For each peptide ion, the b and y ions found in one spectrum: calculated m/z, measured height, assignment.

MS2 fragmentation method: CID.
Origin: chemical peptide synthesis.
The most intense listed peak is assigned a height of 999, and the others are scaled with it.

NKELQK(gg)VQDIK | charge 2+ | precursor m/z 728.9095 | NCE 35
243.145 120 b2+
260.197 490 y2+
372.188 160 b3+
375.224 160 y3+
428.238 20 b6++
477.772 10 b7++
485.272 260 b4+
486.777 50 y7++
503.282 230 y4+
541.801 70 b8++
543.319 20 y8++
599.315 160 b9++
602.351 320 y5+
607.841 30 y9++
613.330 190 b5+
655.857 260 b10++
671.888 370 y10++
844.489 330 y6+
855.468 190 b6+
954.537 350 b7+
972.547 290 y7+
1082.595 200 b8+
1085.631 430 y8+
1197.622 999 b9+
1214.674 470 y9+
1310.706 180 b10+

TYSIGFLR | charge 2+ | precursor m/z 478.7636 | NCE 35
175.119 20 y1+
265.118 380 b2+
288.203 30 y2+
346.708 20 y6++
352.150 70 b3+
428.240 20 y7++
435.271 70 y3+
465.234 40 b4+
492.293 320 y4+
522.256 10 b5+
605.377 120 y5+
692.409 999 y6+

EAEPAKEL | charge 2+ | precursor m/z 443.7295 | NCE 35
132.102 40 y1+
201.087 40 b2+
261.145 80 y2+
279.168 420 y5++
330.130 100 b3+
343.690 50 y6++
379.208 10 y7++
389.239 160 y3+
427.182 30 b4+
460.277 60 y4+
557.329 999 y5+
626.314 20 b6+
686.372 70 y6+
755.357 30 b7+
757.409 20 y7+

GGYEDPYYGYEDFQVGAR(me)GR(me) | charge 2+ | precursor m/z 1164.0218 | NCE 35
773.376 10 y13++
903.434 999 y15++
918.527 110 y8+
945.362 20 b8+
960.947 20 y16++
1033.554 10 y9+
1409.517 30 b12+

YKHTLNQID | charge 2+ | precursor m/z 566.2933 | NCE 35
247.129 80 y2+
292.166 110 b2+
375.187 20 y3+
420.714 30 y7++
429.224 30 b3+
443.233 150 b7++
484.762 40 y8++
489.230 140 y4+
499.775 999 b8++
530.272 120 b4+
602.314 40 y5+
643.356 150 b5+
703.362 50 y6+
757.399 80 b6+
840.421 210 y7+
885.458 140 b7+

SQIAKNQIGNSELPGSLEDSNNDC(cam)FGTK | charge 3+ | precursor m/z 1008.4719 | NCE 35
452.250 10 y4+
612.281 30 y5+
635.823 60 b12++
642.357 20 b6+
692.365 70 b13++
727.308 30 y6+
770.416 30 b7+
812.918 100 b16++
820.846 999 y15++
841.351 20 y7+
869.460 50 b17++
877.388 170 y16++
883.500 110 b8+
933.981 70 b18++
940.521 10 b9+
941.910 20 y17++
955.394 40 y8+
985.426 50 y18++
991.495 80 b19++
1035.011 10 b20++
1042.426 70 y9+
1054.564 30 b10+
1070.958 130 y20++
1092.032 20 b21++
1127.500 30 y21++
1141.596 20 b11+
1149.054 20 b22++
1157.453 90 y10+
1191.529 20 y22++
1206.567 30 b23++
1248.551 20 y23++
1270.639 80 b12+
1286.495 100 y11+
1312.598 20 y24++
1348.117 60 y25++
1360.117 40 b25++
1383.723 350 b13+
1388.628 10 b26++
1399.579 40 y12+
1404.659 40 y26++
1439.151 20 b27++
1486.611 20 y13+
1543.633 20 y14+
1624.829 20 b16+
1640.686 170 y15+